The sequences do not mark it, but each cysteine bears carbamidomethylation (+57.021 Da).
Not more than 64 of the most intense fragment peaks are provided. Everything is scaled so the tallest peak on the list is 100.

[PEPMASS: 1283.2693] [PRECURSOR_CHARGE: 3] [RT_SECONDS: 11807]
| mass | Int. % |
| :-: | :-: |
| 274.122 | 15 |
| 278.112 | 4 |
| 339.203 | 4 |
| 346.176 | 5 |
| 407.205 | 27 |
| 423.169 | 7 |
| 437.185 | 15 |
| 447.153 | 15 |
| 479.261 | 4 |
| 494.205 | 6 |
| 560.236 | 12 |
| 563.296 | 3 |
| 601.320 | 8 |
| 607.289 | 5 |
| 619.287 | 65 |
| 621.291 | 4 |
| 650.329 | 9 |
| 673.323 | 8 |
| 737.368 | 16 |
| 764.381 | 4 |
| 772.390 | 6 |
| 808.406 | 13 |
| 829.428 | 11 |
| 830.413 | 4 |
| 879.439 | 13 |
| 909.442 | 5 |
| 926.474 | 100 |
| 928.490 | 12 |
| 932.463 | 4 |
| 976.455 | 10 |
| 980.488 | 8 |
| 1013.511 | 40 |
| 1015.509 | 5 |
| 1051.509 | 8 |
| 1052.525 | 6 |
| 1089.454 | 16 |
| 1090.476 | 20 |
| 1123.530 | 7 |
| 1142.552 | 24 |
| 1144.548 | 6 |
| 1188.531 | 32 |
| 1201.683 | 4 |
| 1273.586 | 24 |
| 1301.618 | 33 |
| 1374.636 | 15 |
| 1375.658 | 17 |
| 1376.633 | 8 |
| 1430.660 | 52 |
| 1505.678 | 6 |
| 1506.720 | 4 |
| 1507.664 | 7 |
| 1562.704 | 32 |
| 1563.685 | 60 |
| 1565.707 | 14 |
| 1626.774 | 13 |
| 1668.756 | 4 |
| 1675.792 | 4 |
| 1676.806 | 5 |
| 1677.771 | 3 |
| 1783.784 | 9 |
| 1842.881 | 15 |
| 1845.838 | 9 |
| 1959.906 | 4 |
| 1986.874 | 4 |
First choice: DTDCITFVHVIEPVYNTPAIGMTMESPPIPDMTR (prob. 99%)
Modified residues: only the fixed ones | Molecular formula: C168H263N41O54S4 | Precursor error: -3.0 ppm | Matched intensity: 56% | Cleavages seen: 17 of 33 | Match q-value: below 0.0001 | Organism: Schistosoma mansoni | Neutral mass: 3846.786 Da
Assignments: y3 407.205, y5 619.287, y7 829.428, y8 926.474, y9 1013.511, y10 1142.552, y11 1273.586, y12 1374.636, y13 1505.678, y14 1562.704, y15 1675.792, b9 1089.454, b10 1188.531, b11 1301.618, b12 1430.660, b14 1626.774, b18²⁺ 1051.509, y8-NH3 909.442, internal YN 278.112, internal PAIG 339.203, internal HVIE 479.261, y15 isotope 1676.806
Looks chimeric with: LCYVALDFEQEM(ox)ATAASSSSLEK [z=2] - b2 274.122, b3 437.185, b5 607.289, y7 737.368, y8 808.406, y9 879.439, y10 980.488

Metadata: The sample was prepared from Schistosoma mansoni. Sample conditions: material: male head; time: adult, 45 days after mouse infection; sex: male. Proteins were proteolysed with trypsin.